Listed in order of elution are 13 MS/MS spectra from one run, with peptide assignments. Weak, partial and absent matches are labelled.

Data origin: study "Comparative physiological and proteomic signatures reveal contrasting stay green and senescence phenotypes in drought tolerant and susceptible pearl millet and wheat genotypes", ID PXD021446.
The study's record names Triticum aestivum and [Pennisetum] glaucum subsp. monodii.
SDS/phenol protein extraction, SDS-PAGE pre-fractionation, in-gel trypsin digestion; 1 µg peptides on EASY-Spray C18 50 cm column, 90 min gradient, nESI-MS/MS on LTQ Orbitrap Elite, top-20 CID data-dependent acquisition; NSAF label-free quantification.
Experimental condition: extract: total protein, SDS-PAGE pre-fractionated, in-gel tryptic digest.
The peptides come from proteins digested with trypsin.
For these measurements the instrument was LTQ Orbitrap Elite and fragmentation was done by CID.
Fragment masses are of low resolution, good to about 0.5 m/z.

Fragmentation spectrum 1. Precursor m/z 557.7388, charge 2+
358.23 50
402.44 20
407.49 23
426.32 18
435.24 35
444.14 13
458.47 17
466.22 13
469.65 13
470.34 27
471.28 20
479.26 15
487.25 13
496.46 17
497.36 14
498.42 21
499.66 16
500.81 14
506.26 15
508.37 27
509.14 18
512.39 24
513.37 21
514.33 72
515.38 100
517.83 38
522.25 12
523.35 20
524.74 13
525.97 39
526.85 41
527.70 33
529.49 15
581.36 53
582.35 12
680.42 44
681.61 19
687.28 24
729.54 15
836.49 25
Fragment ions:
y5+ 581.36
y6+ +V 680.42
y8+ +GV 836.49
b4+ 435.24
y4-H2O+ or a5+ 506.26
y5+ M+1 582.35
y6+ M+1 681.61
Candidates:
1) M(ox)MGVVGM(ox)DSR | 60%
2) MM(ox)GVVGM(ox)DSR | 30%
The peaks do not settle the modification site.

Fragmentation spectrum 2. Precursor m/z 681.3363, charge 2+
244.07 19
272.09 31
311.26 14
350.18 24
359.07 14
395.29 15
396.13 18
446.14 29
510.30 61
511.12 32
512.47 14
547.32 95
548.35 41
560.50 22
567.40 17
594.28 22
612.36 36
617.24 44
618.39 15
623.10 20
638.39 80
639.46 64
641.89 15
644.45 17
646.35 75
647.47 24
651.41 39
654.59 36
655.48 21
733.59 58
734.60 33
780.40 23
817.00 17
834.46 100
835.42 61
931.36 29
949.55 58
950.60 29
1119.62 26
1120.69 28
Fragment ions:
y4+ 446.14
y5+ +T 547.32
y6+ +V 646.35
y7+ +S 733.59
y8+ +T 834.46
y9+ +D 949.55
y11+ +GL 1119.62
y11++ 560.50
y12++ +N 617.24
b4-H2O+ 395.29
b4-NH3+ 396.13
b5-H2O+ 510.30
a3+ or y2+ 272.09
y5+ M+1 548.35
y6+ M+1 647.47
y7+ M+1 734.60
y8+ M+1 835.42
y9+ M+1 950.60
Candidates:
1) QNGLDTSVTSSPR | 99%
Modified residues: none
Precursor error: -0.2 ppm

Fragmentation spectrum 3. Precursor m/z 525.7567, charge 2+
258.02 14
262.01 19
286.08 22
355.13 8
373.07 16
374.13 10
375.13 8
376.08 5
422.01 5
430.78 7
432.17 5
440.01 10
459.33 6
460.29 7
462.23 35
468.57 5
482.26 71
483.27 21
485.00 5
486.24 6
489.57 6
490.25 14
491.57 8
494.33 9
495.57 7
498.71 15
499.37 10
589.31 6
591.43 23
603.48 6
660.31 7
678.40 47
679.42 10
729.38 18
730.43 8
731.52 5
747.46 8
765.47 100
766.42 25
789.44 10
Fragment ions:
y2+ +SR 262.01
y4+ +SI 462.23
y5+ +E 591.43
y6+ +S 678.40
y7+ +S 765.47
y8++ +L 440.01
b3+ +DGL 286.08
b4+ +S 373.07
b5+ +S 460.29
b6+ +E 589.31
b8+ +SI 789.44
y6-H2O+ 660.31
y7-H2O+ 747.46
b4-H2O+ 355.13
a3+ 258.02
a5+ 432.17
y6+ M+1 679.42
y7+ M+1 766.42
Candidates:
1) DGLSSESISR | 99%
Modified residues: none
Precursor error: -0.1 ppm

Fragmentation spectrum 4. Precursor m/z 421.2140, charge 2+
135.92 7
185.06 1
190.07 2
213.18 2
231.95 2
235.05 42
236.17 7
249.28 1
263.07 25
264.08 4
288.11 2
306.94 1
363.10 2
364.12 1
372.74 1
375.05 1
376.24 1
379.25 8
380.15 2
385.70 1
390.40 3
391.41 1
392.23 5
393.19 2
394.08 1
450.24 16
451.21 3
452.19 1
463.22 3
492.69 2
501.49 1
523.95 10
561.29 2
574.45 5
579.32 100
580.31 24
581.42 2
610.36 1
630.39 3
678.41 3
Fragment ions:
y3+ +FGR 379.25
y4+ +A 450.24
y5+ +E 579.32
y6+ +V 678.41
b2+ +YV 263.07
b3+ +E 392.23
b4+ +A 463.22
y5-H2O+ 561.29
a2+ 235.05
y3+ M+1 380.15
b3+ M+1 393.19
y4+ M+1 451.21
y5+ M+1 580.31
Candidates:
1) YVEAFGR | 99%
Modified residues: none
Precursor error: +0.5 ppm

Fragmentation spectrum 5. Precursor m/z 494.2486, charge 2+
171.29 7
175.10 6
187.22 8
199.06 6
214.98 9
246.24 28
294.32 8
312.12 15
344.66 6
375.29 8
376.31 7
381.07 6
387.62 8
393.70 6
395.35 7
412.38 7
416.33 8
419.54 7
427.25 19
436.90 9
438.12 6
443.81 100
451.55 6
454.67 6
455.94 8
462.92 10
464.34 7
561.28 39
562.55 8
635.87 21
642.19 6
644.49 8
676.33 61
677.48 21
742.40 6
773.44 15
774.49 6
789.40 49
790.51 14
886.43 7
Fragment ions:
y1+ +R 175.10
y2+ +A 246.24
y3+ +E 375.29
y4+ +W 561.28
y5+ +D 676.33
y6+ +L 789.40
y6++ 395.35
y7+ +P 886.43
y7++ 443.81
b2+ +TP 199.06
b3+ +L 312.12
b4+ +D 427.25
b6+ +WE 742.40
b3-H2O+ 294.32
y5+ M+1 677.48
y6+ M+1 790.51
Candidates:
1) TPLDWEAR | 99%
Modified residues: none
Precursor error: +0.5 ppm

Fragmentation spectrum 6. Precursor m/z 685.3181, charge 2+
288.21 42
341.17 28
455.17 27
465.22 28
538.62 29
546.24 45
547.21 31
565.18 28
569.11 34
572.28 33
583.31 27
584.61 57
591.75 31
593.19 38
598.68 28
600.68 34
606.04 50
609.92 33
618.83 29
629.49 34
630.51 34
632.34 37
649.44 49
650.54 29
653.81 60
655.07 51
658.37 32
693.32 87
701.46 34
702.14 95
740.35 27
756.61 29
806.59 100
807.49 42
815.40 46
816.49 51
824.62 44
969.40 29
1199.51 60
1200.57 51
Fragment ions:
y2+ +IR 288.21
y4+ +EE 546.24
y5+ +M(ox) 693.32
y6+ +L 806.59
y7+ +Y 969.40
y9+ +DD 1199.51
y6+ M+1 807.49
y9+ M+1 1200.57
Candidates:
1) AVDDYLM(ox)EEIR | 99%
Modified residues: oxidation on M7
Precursor error: -1.1 ppm

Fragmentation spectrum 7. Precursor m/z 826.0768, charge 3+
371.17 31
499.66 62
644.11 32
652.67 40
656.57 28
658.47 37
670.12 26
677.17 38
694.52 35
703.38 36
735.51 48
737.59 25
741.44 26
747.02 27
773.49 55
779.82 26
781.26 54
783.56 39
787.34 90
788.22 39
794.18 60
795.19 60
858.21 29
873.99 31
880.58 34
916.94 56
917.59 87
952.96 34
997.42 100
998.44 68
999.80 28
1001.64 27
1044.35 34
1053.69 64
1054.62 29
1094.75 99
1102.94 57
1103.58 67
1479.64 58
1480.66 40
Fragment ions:
y6+ 658.47
y7+ +E 787.34
y9+ +PI 997.42
y17++ 916.94
b15+ 1479.64
b16-H2O++ 779.82
y3+ or b4+ 371.17
y20++ or b21++ 1053.69
y21++ or b22++ 1102.94
y7+ M+1 788.22
y9+ M+1 998.44
b15+ M+1 1480.66
Candidates:
1) SAIVTTASATDQFGEPIEAESVPR | 90%
Modified residues: none
Precursor error: -1.8 ppm

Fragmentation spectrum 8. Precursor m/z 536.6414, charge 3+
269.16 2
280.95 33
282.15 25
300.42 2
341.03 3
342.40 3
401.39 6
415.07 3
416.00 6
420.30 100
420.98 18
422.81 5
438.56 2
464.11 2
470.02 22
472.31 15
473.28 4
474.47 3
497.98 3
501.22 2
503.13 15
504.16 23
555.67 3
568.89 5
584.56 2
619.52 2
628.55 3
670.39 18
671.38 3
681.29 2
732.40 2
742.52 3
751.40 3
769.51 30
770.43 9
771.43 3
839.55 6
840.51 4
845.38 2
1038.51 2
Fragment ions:
y8+ 839.55
y8++ 420.30
y8+++ 280.95
y9++ +V 470.02
b6+ 670.39
b7+ +V 769.51
b8++ +A 420.98
b6+ M+1 671.38
b7+ M+1 770.43
Candidates:
1) MLPRTAVAAPRAPEK | 90%
Modified residues: none
Precursor error: +2.9 ppm

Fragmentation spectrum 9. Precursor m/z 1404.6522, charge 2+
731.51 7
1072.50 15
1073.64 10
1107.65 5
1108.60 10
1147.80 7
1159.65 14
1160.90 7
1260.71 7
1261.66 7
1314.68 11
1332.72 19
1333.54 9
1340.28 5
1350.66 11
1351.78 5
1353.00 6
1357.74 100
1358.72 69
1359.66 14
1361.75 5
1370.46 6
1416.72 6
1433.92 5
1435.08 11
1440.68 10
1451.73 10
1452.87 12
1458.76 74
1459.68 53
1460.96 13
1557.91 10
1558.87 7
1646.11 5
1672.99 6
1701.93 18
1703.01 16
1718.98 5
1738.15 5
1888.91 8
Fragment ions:
y7+ 731.51
y10+ +PED 1072.50
y11+ +S 1159.65
y12+ +T 1260.71
y13+ +P 1357.74
y14+ +T 1458.76
y15+ +V 1557.91
y17+ +GS 1701.93
b10+ 1107.65
b13+ +GSV 1350.66
b14+ +T 1451.73
y14-H2O+ 1440.68
b13-H2O+ 1332.72
b14-H2O+ 1433.92
b17-H2O+ 1718.98
y10+ M+1 1073.64
y12+ M+1 1261.66
b13-H2O+ M+1 1333.54
b13+ M+1 1351.78
y13+ M+1 1358.72
y14+ M+1 1459.68
y15+ M+1 1558.87
y17+ M+1 1703.01
Candidates:
1) STNVLYGADWGSVTPTSPEDDAEVAAR | 90%
Modified residues: none
Precursor error: +0.4 ppm

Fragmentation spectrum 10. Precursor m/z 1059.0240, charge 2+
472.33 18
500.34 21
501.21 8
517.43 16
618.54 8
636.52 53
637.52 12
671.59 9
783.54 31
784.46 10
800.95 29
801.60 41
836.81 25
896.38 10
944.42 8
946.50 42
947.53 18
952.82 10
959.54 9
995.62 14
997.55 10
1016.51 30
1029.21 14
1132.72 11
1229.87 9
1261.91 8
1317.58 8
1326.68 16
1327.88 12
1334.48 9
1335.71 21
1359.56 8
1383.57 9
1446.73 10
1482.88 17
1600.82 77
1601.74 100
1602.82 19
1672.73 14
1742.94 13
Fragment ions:
y5+ 636.52
y6+ +F 783.54
y7+ +Y 946.50
y9+ +SV 1132.72
y12+ +ADQ 1446.73
y14+ +PG 1600.82
y14++ 800.95
y15++ +A 836.81
y16+ +A 1742.94
b5+ 517.43
b7+ +PG 671.59
y5-H2O+ 618.54
b5-NH3+ 500.34
b13-NH3+ 1317.58
b5-NH3+ M+1 501.21
y5+ M+1 637.52
y6+ M+1 784.46
y7+ M+1 947.53
Candidates:
1) FNIAAPGADQSVYFPYTQK | 90%
Modified residues: none
Precursor error: +3.3 ppm

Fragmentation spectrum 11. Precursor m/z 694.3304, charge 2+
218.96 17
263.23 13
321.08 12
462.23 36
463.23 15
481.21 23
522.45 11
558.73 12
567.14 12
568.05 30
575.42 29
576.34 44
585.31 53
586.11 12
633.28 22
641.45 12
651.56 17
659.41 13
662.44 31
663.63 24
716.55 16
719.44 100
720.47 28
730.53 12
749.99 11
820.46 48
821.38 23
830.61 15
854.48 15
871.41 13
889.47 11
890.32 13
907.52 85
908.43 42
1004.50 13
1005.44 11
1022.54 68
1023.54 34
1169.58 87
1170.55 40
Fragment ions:
y3+ +WEK 462.23
y4+ +L 575.42
y5+ +S 662.44
y6+ +G 719.44
y7+ +T 820.46
y8+ +S 907.52
y9+ +D 1022.54
y10+ +F 1169.58
y10++ 585.31
b4+ 481.21
y8-H2O+ 889.47
y9-H2O+ 1004.50
y6+ M+1 720.47
y7+ M+1 821.38
y8+ M+1 908.43
y9+ M+1 1023.54
y10+ M+1 1170.55
Candidates:
1) AFFDSTGSLWEK | 99%
Modified residues: none
Precursor error: +0.5 ppm

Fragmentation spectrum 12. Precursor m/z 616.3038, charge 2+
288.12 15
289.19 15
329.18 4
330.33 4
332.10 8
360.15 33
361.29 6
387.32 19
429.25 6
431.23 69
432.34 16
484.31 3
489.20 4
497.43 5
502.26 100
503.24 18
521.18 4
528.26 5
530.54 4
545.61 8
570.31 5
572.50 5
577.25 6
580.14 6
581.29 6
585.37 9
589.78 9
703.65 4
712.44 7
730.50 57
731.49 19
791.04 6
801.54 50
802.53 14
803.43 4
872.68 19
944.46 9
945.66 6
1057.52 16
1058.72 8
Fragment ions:
y2+ +IR 288.12
y3+ +V 387.32
y6+ +LDD 730.50
y7+ +A 801.54
y8+ +A 872.68
b2+ +(ac)-MD 289.19
b3+ +A 360.15
b4+ +A 431.23
b9+ 944.46
b10+ +I 1057.52
a3+ 332.10
b5+ or y4+ 502.26
b3+ M+1 361.29
b4+ M+1 432.34
y6+ M+1 731.49
y7+ M+1 802.53
Candidates:
1) (ac)-MDAAALDDVIR | 99%
Modified residues: acetylation on the N-terminus
Precursor error: +1.3 ppm

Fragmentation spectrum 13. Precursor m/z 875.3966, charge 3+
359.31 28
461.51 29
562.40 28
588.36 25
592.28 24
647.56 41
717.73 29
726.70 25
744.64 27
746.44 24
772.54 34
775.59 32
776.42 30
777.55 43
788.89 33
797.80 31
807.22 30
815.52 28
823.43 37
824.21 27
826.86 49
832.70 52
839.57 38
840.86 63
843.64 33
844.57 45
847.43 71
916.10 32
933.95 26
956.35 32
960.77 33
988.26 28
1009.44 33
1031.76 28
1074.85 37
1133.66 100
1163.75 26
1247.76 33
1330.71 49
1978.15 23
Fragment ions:
y4+ 461.51
y5+ +W 647.56
y7+ +AE 847.43
y8+ +L 960.77
y9+ +A 1031.76
b15++ 797.80
b18-H2O++ or y17-H2O++ 916.10
y18+ or b19+ 1978.15
Candidates:
1) AVEMDTESDGTEIQSALAEWTGQR | 90%
Modified residues: none
Precursor error: -1.1 ppm